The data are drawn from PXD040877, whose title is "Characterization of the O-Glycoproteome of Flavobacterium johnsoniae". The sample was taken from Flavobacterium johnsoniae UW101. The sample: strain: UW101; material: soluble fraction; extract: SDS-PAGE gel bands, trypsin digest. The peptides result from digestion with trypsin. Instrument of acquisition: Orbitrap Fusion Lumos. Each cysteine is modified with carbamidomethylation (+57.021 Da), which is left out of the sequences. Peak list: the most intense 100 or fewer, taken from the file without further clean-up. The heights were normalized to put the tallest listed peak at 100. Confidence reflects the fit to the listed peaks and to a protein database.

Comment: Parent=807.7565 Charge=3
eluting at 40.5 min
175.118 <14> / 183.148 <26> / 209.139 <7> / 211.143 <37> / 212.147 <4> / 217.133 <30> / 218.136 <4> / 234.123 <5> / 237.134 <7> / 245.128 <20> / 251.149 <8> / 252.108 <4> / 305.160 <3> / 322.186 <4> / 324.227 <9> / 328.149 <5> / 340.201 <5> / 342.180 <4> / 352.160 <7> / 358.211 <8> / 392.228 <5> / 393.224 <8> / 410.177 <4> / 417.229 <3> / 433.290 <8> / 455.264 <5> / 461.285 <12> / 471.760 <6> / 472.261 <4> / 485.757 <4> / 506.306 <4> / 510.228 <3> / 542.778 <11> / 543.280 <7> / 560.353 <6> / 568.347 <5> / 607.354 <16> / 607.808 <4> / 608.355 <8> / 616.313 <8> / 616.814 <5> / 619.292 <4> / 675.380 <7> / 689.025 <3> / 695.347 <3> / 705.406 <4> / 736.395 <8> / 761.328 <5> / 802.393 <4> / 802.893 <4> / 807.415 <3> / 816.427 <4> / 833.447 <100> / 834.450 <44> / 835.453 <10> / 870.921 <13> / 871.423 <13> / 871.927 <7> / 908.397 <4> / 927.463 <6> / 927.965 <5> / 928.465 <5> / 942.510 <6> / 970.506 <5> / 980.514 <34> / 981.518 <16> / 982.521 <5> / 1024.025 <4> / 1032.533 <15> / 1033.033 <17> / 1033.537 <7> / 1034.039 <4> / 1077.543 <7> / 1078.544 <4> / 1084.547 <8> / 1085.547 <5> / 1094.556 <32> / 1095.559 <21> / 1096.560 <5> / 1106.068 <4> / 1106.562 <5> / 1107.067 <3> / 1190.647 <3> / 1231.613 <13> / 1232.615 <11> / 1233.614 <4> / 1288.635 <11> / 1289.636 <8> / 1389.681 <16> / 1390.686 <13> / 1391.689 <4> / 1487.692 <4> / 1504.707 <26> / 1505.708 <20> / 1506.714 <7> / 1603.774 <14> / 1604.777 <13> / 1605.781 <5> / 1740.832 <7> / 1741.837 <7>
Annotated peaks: 175.118 (y1 +R); 322.186 (y2 +F); 393.224 (y3 +A); 506.306 (y4 +I); 607.354 (y5 +T); 736.395 (y6 +E); 833.447 (y7 +P); 417.229 (y7 2+); 980.514 (y8 +F); 1094.556 (y9 +N); 1231.613 (y10 +H); 616.313 (y10 2+); 1288.635 (y11 +G); 1389.681 (y12 +T); 695.347 (y12 2+); 1504.707 (y13 +D); 1603.774 (y14 +V); 802.393 (y14 2+); 1740.832 (y15 +H); 870.921 (y15 2+); 927.463 (y16 2+ +L); 1032.533 (y18 2+ +PL); 1106.068 (y19 2+ +F); 211.143 (b2 +IP); 358.211 (b3 +F); 455.264 (b4 +P); 568.347 (b5 +L); 1190.647 (b11); 305.160 (y2-NH3); 816.427 (y7-NH3); 1487.692 (y13-NH3); 1024.025 (y18-NH3 2+); 340.201 (b3-H2O); 183.148 (a2); 209.139 (internal-HV-CO); 217.133 (internal-PF-CO); 237.134 (internal-HV); 245.128 (internal-PF); 251.149 (internal-LH); 252.108 (internal-HN); 324.227 (internal-PLL); 328.149 (internal-PET); 342.180 (internal-PFP); 352.160 (internal-HVD); 410.177 (internal-TGHN); 461.285 (internal-PLLH); 560.353 (internal-PLLHV); 675.380 (internal-PLLHVD); 705.406 (internal-PFPLLH); 212.147 (b2 13C); 218.136 (internal-PF-CO 13C); 608.355 (y5 13C); 616.814 (y10 2+ 13C); 802.893 (y14 2+ 13C); 834.450 (y7 13C); 835.453 (y7 13C2); 871.423 (y15 2+ 13C); 871.927 (y15 2+ 13C2); 927.965 (y16 2+ 13C); 928.465 (y16 2+ 13C2); 981.518 (y8 13C); 982.521 (y8 13C2); 1033.033 (y18 2+ 13C); 1033.537 (y18 2+ 13C2); 1034.039 (y18 2+ 13C3); 1095.559 (y9 13C); 1096.560 (y9 13C2); 1106.562 (y19 2+ 13C); 1107.067 (y19 2+ 13C2); 1232.615 (y10 13C); 1233.614 (y10 13C2); 1289.636 (y11 13C); 1390.686 (y12 13C); 1391.689 (y12 13C2); 1505.708 (y13 13C); 1506.714 (y13 13C2); 1604.777 (y14 13C); 1605.781 (y14 13C2); 1741.837 (y15 13C)
Match: IPFPLLHVDTGHNFPETIAFR (confidence 99%)
Molecular formula: C115H169N29O29; Explained intensity: 89%; Cleavages seen: 19 of 20; Protein match: Sulfate adenylyltransferase subunit 2 (Fjoh_1502, A5FJT4); Position in protein: 54-74; Taxon: Flavobacterium johnsoniae; Observed mass: 2420.248 Da